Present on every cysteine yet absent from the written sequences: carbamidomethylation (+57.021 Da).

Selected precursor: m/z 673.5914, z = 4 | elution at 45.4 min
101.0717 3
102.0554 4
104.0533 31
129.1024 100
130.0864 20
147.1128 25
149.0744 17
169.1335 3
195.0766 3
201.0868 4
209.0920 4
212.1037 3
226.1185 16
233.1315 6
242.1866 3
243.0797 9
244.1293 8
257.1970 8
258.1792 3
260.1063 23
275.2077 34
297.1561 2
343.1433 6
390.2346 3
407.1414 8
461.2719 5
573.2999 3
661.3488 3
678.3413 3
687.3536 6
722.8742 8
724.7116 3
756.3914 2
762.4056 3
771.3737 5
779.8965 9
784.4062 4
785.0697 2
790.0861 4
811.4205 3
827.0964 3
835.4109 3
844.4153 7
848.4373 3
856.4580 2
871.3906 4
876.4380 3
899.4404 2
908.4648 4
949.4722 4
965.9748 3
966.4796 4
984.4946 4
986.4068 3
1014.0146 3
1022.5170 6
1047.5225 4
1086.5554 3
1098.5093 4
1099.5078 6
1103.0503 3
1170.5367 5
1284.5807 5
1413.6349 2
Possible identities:
* MQM[+15.9949]LKLDKENAIDRAEQAEADKK 0.50
* MQM[+15.9949]LKLDKENALDRAEQAEADKK 0.50
Peaks accounted for, assuming the first: 147.1128: y1, 275.2077: y2, 390.2346: y3, 461.2719: y4, 661.3488: y6, 573.2999: y10^2, 687.3536: y12^2, 722.8742: y13^2, 779.8965: y14^2, 844.4153: y15^2, 908.4648: y16^2, 965.9748: y17^2, 1022.5170: y18^2, 1086.5554: y19^2, 724.7116: y19^3, 762.4056: y20^3, 811.4205: y21^3, 260.1063: b2, 407.1414: b3, 876.4380: b7, 129.1024: y1-H2O, 130.0864: y1-NH3, 257.1970: y2-H2O, 258.1792: y2-NH3, 678.3413: y12-H2O^2, 771.3737: y14-NH3^2, 835.4109: y15-H2O^2, 1014.0146: y18-NH3^2, 243.0797: b2-NH3, 343.1433: b3-CH4SO, 848.4373: a7, 201.0868: internal-AE, 242.1866: internal-LK, 244.1293: internal-DK, 101.0717: Imm-Q, 102.0554: Imm-E, 104.0533: Imm-M, 966.4796: y17^2 iso1

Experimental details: Sample origin: Homo sapiens. Proteome profiling of primary human endothelial cells and fibroblasts activated with interleukin 1-beta, fractionated into secreted, cytoplasmic and nuclear proteins and quantified label-free. This dataset holds the nuclear protein fraction of untreated (control) normal human dermal fibroblasts. Sample conditions: material: primary fibroblasts; treatment: untreated control; extract: nuclear protein fraction; method: LC-MS/MS Q Exactive, data-dependent, label-free. Proteins were proteolysed with trypsin. Fragmentation | HCD.